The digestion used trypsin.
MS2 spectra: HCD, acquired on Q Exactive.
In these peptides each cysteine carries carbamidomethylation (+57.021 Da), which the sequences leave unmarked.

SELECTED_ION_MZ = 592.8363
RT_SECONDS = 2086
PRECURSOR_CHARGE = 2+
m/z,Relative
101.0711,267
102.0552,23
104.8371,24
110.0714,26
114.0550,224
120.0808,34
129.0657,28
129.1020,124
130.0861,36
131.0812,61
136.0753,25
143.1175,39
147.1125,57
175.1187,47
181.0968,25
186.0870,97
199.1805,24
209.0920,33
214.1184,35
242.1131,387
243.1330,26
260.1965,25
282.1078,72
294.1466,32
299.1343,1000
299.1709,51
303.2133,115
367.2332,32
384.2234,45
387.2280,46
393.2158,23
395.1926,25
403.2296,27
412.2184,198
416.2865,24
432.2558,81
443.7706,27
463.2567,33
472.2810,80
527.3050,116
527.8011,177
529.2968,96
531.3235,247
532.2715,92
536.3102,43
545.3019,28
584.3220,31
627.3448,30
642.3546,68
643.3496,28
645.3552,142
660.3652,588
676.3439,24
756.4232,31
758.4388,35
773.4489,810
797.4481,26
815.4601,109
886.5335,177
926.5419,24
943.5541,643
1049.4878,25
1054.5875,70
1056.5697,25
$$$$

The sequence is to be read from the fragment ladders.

The neutral mass is 1183.658 Da for the 2+ precursor at m/z 592.8363.

y series read C-terminus first; origin at water plus a proton (19.018):
y1 147.1125: +128.0947 = K
y2 303.2133: +156.1008 = R
y3 432.2558: +129.0425 = E
y4 531.3235: +99.0677 = V
y5 660.3652: +129.0417 = E
y6 773.4489: +113.0837 = L/I
y7 886.5335: +113.0846 = L/I
y8 943.5541: +57.0206 = G
Between the last y ion and the whole peptide (MH+): 241.11 = a gap, not read here

In the b series, reading runs from the N-terminus and begins at a proton (1.007):
b1 114.0550: +113.0477 = A with the terminal +42.01
b2 242.1131: +128.0581 = Q
b3 299.1343: +57.0212 = G
b4 412.2184: +113.0841 = L/I

The assignment is [Acetyl]-AQGLIEVERK, and calculation gives its mass as 1183.656 Da. Caveat: nothing in these steps tells L from I.

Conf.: 99%
Fragment matches:
m/z 147.1125: y1 +K
m/z 303.2133: y2 +R
m/z 432.2558: y3 +E
m/z 531.3235: y4 +V
m/z 660.3652: y5 +E
m/z 773.4489: y6 +I
m/z 387.2280: y6 2+
m/z 886.5335: y7 +L
m/z 443.7706: y7 2+
m/z 943.5541: y8 +G
m/z 472.2810: y8 2+
m/z 536.3102: y9 2+ +Q
m/z 114.0550: b1 +[Acetyl]-A
m/z 242.1131: b2 +Q
m/z 299.1343: b3 +G
m/z 412.2184: b4 +L
m/z 129.1020: y1-H2O
m/z 130.0861: y1-NH3
m/z 642.3546: y5-H2O
m/z 756.4232: y6-NH3
m/z 1054.5875: y9-NH3
m/z 527.3050: y9-H2O 2+
m/z 527.8011: y9-NH3 2+
m/z 282.1078: b3-NH3
m/z 395.1926: b4-NH3
m/z 214.1184: a2
m/z 384.2234: a4
m/z 584.3220: prec-NH3 2+
m/z 186.0870: int(QG)
m/z 243.1330: int(IE)
m/z 299.1709: int(QGL)
m/z 101.0711: imm Q
m/z 102.0552: imm E